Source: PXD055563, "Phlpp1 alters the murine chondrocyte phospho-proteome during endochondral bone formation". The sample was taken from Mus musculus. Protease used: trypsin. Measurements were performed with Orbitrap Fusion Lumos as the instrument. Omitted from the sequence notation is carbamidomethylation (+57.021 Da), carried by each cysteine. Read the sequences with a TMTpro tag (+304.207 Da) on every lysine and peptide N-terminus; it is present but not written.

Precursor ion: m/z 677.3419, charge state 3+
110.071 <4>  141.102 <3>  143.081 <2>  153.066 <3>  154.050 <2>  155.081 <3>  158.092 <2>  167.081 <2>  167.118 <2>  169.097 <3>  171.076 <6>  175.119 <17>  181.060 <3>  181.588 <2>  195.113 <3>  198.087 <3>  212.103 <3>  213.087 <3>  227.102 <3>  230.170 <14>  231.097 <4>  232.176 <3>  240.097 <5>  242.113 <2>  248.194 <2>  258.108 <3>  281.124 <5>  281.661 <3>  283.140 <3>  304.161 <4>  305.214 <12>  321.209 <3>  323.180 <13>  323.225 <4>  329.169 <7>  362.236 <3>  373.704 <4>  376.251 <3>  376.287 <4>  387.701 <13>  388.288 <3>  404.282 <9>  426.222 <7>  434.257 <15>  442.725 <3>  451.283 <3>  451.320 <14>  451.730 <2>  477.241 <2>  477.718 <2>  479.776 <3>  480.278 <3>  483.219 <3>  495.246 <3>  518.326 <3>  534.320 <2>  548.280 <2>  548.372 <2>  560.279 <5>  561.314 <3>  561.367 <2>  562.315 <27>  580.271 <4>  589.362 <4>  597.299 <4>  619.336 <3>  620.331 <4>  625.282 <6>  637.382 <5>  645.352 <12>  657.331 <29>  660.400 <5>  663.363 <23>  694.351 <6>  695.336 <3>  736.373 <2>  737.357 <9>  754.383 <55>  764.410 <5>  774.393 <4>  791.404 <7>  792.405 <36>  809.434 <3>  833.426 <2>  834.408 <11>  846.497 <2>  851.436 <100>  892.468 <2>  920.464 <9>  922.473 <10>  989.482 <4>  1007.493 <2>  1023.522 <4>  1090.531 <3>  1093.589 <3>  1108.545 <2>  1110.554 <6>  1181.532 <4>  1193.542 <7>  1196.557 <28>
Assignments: y1 +R at 175.12, y2 +E at 304.16, y5 +GQA at 560.28, y6 +P at 657.33, y6^2 at 329.17, y7 +P at 754.38, y8 +P at 851.44, y8^2 at 426.22, y9 +A at 922.47, y10 +T at 1023.52, y11 +S at 1110.55, b1 +E at 434.26, b2 +Q at 562.32, b3 +T at 663.36, b4 +E at 792.41, b5 +Q at 920.46, b6 +S at 1007.49, b7 +T at 1108.55, y1-17 at 158.09, y7-18 at 736.37, y7-17 at 737.36, y8-18 at 833.43, y8-17 at 834.41, b3-18 at 645.35, b4-18 at 774.39, b6-18 at 989.48, b7-18 at 1090.53, a2 at 534.32, a4 at 764.41, a5 at 892.47, int AP-28 at 141.10, int PG at 155.08, int PP-28 at 167.12, int AP at 169.10, int PP at 195.11, int TE-18 at 213.09, int TE at 231.10, int EQ-18 at 240.10, int EQ at 258.11, int PGQ at 283.14, int PGQAE at 483.22, int PPPGQA at 548.28, int PPGQAE at 580.27, tag ion at 305.21
Ranked matches: {"EQTEQSTAPPPGQAER": "99%"}
PTMs: only the fixed ones
Chemical formula: C78[13C]7H137N23[15N]2O32
Mass error: +0.1 ppm
Intensity explained: 65%
Backbone bonds with an ion: 13 of 15
Source protein: Latent-transforming growth factor beta-binding protein 2 (Ltbp2, O08999)
Location: 742-757
Organism: Mus musculus
Observed mass: 2029.004 Da
Stretches of unproven order: G12-A14